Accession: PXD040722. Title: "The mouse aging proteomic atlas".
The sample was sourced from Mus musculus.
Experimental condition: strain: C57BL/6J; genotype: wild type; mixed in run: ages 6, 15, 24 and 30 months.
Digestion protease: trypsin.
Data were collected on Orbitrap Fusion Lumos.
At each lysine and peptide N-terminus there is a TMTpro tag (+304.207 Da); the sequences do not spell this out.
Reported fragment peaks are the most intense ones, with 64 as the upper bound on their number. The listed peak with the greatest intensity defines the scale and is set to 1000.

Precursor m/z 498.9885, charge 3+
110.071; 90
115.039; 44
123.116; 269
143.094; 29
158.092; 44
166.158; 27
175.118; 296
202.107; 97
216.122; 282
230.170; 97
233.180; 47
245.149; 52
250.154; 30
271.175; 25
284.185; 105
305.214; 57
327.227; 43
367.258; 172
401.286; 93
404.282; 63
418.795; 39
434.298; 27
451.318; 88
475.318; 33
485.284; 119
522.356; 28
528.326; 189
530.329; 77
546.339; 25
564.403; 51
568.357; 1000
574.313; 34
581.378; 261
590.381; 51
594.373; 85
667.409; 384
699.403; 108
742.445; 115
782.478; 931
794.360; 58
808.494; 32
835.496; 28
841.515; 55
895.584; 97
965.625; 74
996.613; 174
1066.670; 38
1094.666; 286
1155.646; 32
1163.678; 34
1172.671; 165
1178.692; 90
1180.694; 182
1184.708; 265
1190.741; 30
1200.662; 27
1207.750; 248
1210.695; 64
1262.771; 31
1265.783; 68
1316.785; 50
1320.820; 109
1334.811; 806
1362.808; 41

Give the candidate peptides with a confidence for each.
VKEELLR
Certainty: near certain

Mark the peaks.
158.092: y1-NH3
175.118: y1
271.175: y2-NH3
305.214: whole tag
401.286: y3
404.282: b1
418.795: b2++
530.329: y4
546.339: y6++
965.625: b3
1066.670: a4
1094.666: b4
1207.750: b5

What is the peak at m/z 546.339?
At m/z 546.339 the ion is y6++, which denotes the last 6 residues (KEELLR), charge 2+.